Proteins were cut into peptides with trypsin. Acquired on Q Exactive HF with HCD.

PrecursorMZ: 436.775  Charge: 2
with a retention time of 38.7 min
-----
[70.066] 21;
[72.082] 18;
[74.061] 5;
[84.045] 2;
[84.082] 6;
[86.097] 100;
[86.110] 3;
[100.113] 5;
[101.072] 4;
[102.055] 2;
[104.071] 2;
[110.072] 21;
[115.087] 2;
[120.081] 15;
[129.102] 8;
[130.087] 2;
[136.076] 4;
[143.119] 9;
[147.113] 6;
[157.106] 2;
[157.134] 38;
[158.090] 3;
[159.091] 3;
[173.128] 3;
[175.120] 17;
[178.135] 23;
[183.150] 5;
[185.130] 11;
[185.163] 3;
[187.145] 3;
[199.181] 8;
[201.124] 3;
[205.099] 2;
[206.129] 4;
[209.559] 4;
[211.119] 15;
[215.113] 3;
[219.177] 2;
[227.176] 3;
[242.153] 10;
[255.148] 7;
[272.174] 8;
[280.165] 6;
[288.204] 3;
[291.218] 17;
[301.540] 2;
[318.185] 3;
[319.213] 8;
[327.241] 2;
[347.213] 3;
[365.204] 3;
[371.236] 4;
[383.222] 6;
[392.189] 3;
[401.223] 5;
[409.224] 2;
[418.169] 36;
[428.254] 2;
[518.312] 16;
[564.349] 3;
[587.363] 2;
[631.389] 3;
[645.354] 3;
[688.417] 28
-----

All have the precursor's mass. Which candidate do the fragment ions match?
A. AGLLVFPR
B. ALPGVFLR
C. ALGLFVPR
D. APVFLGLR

The answer is ALGLFVPR, option C. In terms of matched b and y ions, the counts are 5 for A, 4 for B, 7 for C and 2 for D.

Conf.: firm
What each peak is: y(1) = 175.120; y(2) = 272.174; y(4) = 518.312; y(5) = 631.389; y(6) = 688.417; b(2) = 185.130; b(3) = 242.153; y(1)-NH3 = 158.090; y(2)-NH3 = 255.148; a(2) = 157.134; internal-GLF = 318.185; immonium P = 70.066; immonium V = 72.082; immonium L/I = 86.097; immonium F = 120.081